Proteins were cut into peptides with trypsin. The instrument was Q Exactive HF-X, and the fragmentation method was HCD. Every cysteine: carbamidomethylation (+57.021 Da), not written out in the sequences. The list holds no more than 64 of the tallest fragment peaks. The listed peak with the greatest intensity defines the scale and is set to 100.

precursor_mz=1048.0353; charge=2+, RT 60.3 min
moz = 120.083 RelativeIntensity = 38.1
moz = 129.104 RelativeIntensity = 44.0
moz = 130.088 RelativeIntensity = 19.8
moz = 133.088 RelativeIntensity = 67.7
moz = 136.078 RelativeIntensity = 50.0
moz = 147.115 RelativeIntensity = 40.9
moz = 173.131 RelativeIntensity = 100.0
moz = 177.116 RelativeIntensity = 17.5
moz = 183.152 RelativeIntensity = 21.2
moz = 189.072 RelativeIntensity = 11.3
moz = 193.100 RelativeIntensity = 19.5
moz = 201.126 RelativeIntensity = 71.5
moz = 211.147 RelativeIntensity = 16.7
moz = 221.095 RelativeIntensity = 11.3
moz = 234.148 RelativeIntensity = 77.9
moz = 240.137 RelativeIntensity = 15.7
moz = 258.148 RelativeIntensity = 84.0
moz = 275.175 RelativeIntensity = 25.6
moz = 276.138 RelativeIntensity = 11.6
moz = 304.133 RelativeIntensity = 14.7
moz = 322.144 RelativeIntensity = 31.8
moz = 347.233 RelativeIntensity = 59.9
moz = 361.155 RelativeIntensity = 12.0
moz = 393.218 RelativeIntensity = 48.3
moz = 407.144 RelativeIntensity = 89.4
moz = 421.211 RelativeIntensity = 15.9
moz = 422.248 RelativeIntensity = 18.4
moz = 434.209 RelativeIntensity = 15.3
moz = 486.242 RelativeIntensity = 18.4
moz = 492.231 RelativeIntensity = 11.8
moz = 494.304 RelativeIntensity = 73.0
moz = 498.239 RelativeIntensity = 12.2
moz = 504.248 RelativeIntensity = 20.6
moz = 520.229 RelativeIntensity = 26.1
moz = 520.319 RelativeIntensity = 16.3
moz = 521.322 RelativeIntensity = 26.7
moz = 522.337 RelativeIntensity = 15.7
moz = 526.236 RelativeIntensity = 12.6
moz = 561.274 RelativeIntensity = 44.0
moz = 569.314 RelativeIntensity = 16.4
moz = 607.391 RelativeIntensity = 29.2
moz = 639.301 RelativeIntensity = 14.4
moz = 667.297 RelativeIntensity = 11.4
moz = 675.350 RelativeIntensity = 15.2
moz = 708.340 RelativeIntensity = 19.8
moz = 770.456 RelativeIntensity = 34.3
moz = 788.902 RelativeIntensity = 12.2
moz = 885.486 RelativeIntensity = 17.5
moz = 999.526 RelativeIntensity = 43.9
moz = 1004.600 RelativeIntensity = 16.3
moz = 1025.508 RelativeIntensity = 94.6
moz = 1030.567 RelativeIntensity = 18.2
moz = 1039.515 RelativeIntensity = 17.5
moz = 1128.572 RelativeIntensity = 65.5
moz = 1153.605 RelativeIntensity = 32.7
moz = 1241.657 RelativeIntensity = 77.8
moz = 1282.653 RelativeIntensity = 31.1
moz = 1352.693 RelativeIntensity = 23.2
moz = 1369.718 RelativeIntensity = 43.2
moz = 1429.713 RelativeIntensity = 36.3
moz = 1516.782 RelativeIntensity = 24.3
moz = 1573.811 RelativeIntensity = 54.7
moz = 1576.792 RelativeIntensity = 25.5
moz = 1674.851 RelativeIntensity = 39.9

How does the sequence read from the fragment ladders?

Charge 2+ and m/z 1048.0353 put the neutral mass of the precursor at 2094.056 Da.

y ions read from the C-terminal end; the starting point is water plus a proton (19.018):
y1 147.115: +128.097 = K
y2 234.148: +87.033 = S
y3 347.233: +113.085 = L/I
y4 494.304: +147.071 = F
y5 607.391: +113.087 = L/I
y6 770.456: +163.065 = Y
y7 885.486: +115.030 = D
y8 999.526: +114.040 = N
y9 1128.572: +129.046 = E
y10 1241.657: +113.085 = L/I
y11 1369.718: +128.061 = Q
y12 1516.782: +147.064 = F
y13 1573.811: +57.029 = G
y14 1674.851: +101.040 = T
From the final y ion to the full peptide (MH+): 420.21 = a gap that this step does not resolve

b series | from N-terminus | start H+ (1.007):
b2 201.126: +200.119 = a gap, perhaps L/I + S, or T + V
b3 258.148: +57.022 = G
b4 421.211: +163.063 = Y

Sequence with mass gaps: <gap 200.119>GYTGFQLENDYLFLSK. L is written for L/I.

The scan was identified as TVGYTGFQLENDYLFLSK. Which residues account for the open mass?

TV weighs 200.116, for the gap of 200.119.
Its calculated mass is 2094.031 Da, and the precursor gives 2094.056.

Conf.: 99%
Fragment annotation: 120.083 imm. F, 129.104 y1-H2O, 130.088 y1-NH3, 136.078 imm. Y, 147.115 y1, 173.131 a2, 193.100 int GY-CO, 201.126 b2, 221.095 int GY, 234.148 y2, 240.137 b3-H2O, 258.148 b3, 276.138 int FQ, 304.133 int GYT-H2O, 322.144 int GYT, 347.233 y3, 393.218 a4, 421.211 b4, 434.209 int TGFQ, 494.304 y4, 504.248 b5-H2O, 561.274 b6-H2O, 607.391 y5, 708.340 b7-H2O, 770.456 y6, 885.486 y7, 999.526 y8, 1039.515 p-NH3++, 1128.572 y9, 1241.657 y10, 1352.693 y11-NH3, 1369.718 y11, 1516.782 y12, 1573.811 y13, 1674.851 y14
Another precursor seems to contribute: GM[Oxidation]WLFYEKPETEFFGAK [z=2] - 275.175 y3, 422.248 y4, 569.314 y5, 1025.508 y9, 1153.605 y10, 1282.653 y11